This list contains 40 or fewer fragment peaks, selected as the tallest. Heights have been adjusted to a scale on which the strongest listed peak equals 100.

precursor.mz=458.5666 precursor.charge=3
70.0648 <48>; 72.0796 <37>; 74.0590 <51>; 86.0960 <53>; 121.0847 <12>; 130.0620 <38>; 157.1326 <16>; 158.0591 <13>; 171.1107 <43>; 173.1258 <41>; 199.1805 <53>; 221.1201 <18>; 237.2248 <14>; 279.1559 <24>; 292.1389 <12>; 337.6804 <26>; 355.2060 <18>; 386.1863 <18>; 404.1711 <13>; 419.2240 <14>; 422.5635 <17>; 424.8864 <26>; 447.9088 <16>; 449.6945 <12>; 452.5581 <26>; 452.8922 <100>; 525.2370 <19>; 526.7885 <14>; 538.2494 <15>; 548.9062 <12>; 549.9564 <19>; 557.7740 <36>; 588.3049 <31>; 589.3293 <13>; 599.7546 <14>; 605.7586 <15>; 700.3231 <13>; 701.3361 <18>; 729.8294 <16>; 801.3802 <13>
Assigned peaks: 74.06 -> y1^2+ +K, 355.21 -> y3 +HA, 337.68 -> y6^2+ +TFA, 588.30 -> y10^2+, 700.32 -> b6, 801.38 -> b7 +T, 386.19 -> y7-H2O^2+, 171.11 -> a2, 452.56 -> precursor-H2O^3+, 452.89 -> precursor-NH3^3+, 70.06 -> immonium P, 86.10 -> immonium L/I
Plausible peptides:
1) TPSIWDTFAHAK: fairly high
PTMs: none; Formula: C64H92N16O18; Calculated monoisotopic mass: 1372.6776 Da; Bond coverage: 5 of 11; From protein: Beta-glucosidase 11 (L484_007550, W9SZ74); Location: 55-66; Residues the ladder does not order: T1-P2, S3-D6, F8-A9, H10-A11

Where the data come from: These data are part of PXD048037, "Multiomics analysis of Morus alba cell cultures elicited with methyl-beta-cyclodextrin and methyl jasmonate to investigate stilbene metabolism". The sample was obtained from Morus alba. Recorded for this sample: material: suspension culture cells; extract: total protein, phenol extraction, tryptic digest. Digestion protease: trypsin. Fragment spectra were generated by CID and measured on 6550 iFunnel Q-TOF LC/MS.